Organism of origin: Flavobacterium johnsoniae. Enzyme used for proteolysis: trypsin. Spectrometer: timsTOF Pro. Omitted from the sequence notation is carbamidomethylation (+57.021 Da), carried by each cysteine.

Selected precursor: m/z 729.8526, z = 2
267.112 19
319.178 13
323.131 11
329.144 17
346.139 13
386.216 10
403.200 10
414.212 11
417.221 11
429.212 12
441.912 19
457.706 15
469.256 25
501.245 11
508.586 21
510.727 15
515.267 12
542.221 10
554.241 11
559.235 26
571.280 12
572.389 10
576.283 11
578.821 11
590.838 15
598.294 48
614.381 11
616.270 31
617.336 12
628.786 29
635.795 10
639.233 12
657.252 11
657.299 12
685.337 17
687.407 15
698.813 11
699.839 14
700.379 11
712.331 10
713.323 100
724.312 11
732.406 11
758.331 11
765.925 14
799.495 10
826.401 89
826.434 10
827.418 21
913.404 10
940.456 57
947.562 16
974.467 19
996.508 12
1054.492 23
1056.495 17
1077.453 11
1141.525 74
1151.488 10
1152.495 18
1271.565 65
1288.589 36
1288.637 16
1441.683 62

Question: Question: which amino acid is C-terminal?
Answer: The residue is arginine (R).

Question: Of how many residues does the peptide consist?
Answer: 12 residues in total.

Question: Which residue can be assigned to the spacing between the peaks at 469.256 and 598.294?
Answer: Delta = 129.038; match: glutamate (E) (residue mass 129.043).

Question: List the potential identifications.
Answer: GIFSNNLDEFFR - firm, 99%

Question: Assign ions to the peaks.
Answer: 469.26 (y3), 598.29 (y4), 713.32 (y5), 826.40 (y6), 940.46 (y7), 1054.49 (y8), 1141.53 (y9), 1288.59 (y10), 1271.57 (y10-NH3), 635.80 (y10-H2O^2), 501.25 (b5-H2O), 616.27 (b6-NH3)

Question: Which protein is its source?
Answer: Polyphosphate kinase (ppk, A0A1M5IBI1), residues 39 to 50.

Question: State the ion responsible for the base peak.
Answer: The ion observed at m/z 713.323 is y5. It represents the last 5 residues (DEFFR), charge 1+.